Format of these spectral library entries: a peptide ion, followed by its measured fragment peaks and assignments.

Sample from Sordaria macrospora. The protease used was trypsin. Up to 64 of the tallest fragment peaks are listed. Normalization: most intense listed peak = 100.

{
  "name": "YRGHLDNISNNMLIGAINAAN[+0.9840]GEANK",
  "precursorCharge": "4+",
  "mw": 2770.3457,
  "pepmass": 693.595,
  "ms2": {"215.139": 2, "226.120": 2, "228.134": [5, "int. NI"], "242.150": [3, "int. IGA"], "244.130": [3, "y2-NH3"], "261.156": [5, "y2"], "284.198": [2, "int. LIG"], "316.125": [2, "int. SNN"], "332.192": [7, "y3"], "373.135": [3, "int. AN[+0.9840]GE"], "427.230": 2, "461.233": [2, "y4"], "514.253": [2, "b4"], "518.257": [16, "y5"], "616.258": [4, "y6-NH3"], "627.338": [4, "b5"], "628.814": 5, "633.283": [39, "y6"], "634.797": 2, "637.344": 5, "686.310": [3, "y7-H2O"], "704.321": [34, "y7"], "765.371": 4, "775.357": [17, "y8"], "812.392": 3, "850.424": 2, "856.405": [14, "b7"], "872.374": [7, "y9-NH3"], "885.943": 2, "889.402": [32, "y9"], "919.439": 3, "941.476": 9, "969.487": [17, "b8"], "985.463": [2, "y10-NH3"], "1002.484": [8, "y10"], "1038.503": [4, "b9-H2O"], "1056.515": [5, "b9"], "1073.523": [3, "y11"], "1113.527": [3, "y12-NH3"], "1130.543": [16, "y12"], "1152.552": [5, "b10-H2O"], "1170.576": [13, "b10"], "1239.594": 4, "1243.636": [3, "y13"], "1244.606": 2, "1267.584": [5, "b11-NH3"], "1284.594": [100, "b11"], "1322.603": 3, "1339.652": 15, "1387.637": 12, "1398.631": [11, "b12-NH3"], "1415.631": [87, "b12"], "1483.708": 10, "1500.734": [11, "a13"], "1510.700": 8, "1528.700": 3, "1528.732": [60, "b13"], "1585.755": 2, "1641.812": [12, "b14"], "1656.780": 5, "1681.809": [7, "b15-NH3"], "1698.838": [26, "b15"], "1752.830": [5, "b16-NH3"], "1769.876": [26, "b16"]}
}
Chance of being right: 99%